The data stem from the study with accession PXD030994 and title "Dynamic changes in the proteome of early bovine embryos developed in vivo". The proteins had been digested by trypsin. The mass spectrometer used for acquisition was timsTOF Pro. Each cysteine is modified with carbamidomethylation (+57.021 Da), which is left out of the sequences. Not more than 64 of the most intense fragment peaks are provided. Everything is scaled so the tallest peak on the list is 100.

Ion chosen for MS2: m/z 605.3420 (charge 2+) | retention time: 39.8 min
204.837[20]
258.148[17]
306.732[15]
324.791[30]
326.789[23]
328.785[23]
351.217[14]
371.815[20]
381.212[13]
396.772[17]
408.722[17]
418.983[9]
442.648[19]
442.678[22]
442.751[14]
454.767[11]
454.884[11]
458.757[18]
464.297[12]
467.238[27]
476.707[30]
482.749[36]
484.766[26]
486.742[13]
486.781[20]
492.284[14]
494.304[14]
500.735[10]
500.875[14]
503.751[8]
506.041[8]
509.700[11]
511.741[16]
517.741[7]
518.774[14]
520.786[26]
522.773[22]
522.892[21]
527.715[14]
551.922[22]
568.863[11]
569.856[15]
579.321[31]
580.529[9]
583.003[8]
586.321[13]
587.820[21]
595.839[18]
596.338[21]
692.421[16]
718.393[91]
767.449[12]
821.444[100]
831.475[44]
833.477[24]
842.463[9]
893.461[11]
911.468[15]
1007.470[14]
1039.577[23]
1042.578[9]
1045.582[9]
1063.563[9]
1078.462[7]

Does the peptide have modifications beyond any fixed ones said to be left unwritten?
No.

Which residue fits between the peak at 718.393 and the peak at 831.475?
Subtraction gives 113.082, which matches the residue mass of leucine or isoleucine (L/I) (113.084).

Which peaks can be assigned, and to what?
718.393 [y6], 831.475 [y7], 484.766 [y8²⁺], 1039.577 [y9], 492.284 [b5], 579.321 [b6], 692.421 [b7], 821.444 [b8], 1063.563 [b10], 258.148 [y2-H2O], 458.757 [b9-H2O²⁺], 1045.582 [b10-H2O], 464.297 [a5], 596.338 [prec-H2O²⁺]

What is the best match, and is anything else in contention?
1. AVAHLSLELEK	0.99

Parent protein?
CCDC127 protein (CCDC127, A4FUC7), residues 84 to 94.

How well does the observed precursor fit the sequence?
m/z (calc) = 605.3455; error = -5.8 ppm.